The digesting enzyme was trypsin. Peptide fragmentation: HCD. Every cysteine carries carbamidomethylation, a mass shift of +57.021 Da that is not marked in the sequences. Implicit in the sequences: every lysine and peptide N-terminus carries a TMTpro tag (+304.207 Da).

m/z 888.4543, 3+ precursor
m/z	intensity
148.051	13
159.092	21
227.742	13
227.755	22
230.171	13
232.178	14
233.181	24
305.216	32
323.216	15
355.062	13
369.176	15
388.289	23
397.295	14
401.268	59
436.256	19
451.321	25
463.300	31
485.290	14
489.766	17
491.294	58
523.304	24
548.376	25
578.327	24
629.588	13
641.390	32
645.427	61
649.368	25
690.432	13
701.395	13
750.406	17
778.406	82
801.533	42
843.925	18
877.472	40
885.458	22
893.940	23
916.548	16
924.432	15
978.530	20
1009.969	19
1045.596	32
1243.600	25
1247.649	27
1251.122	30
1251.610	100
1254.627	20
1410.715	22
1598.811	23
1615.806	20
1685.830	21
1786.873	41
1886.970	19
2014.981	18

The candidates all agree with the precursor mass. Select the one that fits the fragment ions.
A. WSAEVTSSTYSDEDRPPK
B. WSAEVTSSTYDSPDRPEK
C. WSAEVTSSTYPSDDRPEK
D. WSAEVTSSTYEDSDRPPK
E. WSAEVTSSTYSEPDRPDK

Final answer: A, WSAEVTSSTYSDEDRPPK. Tally of matched b and y ions: 23 for A, 16 for B, 14 for C, 21 for D and 14 for E.

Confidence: 0.99
Interpreted peaks: imm W = 159.092, tag ion = 305.216, y3^2+ = 323.216, y4^2+ = 401.268, y1 = 451.321, a1 = 463.300, b1 = 491.294, y6^2+ = 523.304, y2 = 548.376, b2 = 578.327, y3 = 645.427, b3 = 649.368, a4 = 750.406, b4 = 778.406, y4 = 801.533, b5 = 877.472, y13^2+ = 893.940, y5 = 916.548, b6 = 978.530, b15^2+ = 1009.969, y6 = 1045.596, y8 = 1247.649, y9 = 1410.715, y11 = 1598.811, y12 = 1685.830, y13 = 1786.873, y15 = 2014.981